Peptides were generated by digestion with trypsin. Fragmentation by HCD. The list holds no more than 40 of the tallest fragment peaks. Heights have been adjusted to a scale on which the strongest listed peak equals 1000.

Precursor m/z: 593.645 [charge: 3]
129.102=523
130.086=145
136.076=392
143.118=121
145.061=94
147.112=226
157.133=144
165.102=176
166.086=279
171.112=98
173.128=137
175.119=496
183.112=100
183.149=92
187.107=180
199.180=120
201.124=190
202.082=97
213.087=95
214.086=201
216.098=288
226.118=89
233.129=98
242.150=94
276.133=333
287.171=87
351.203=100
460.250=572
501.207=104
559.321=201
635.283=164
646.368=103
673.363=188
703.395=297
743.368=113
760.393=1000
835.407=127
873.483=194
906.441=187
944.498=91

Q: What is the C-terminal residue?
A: Arginine (R)

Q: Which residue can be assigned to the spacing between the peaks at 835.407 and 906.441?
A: The spacing of 71.034 matches alanine (A), whose residue mass is 71.037.

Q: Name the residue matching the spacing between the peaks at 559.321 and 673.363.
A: Here the gap is 114.042, a match for asparagine (N) with its residue mass of 114.043.

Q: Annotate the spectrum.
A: 175.119 = y1 +R, 460.250 = y4 +GLD, 559.321 = y5 +V, 673.363 = y6 +N, 760.393 = y7 +S, 873.483 = y8 +I, 944.498 = y9 +A, 276.133 = b2 +FQ, 835.407 = b7, 906.441 = b8 +A, 743.368 = y7-NH3, 143.118 = int. GL-CO, 171.112 = int. GL, 173.128 = int. IS-CO, 183.112 = int. IS-H2O, 201.124 = int. IS, 202.082 = int. SN, 242.150 = int. QI

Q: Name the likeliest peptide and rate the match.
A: FQIQGFNAISNVGLDR
Confidence: 0.99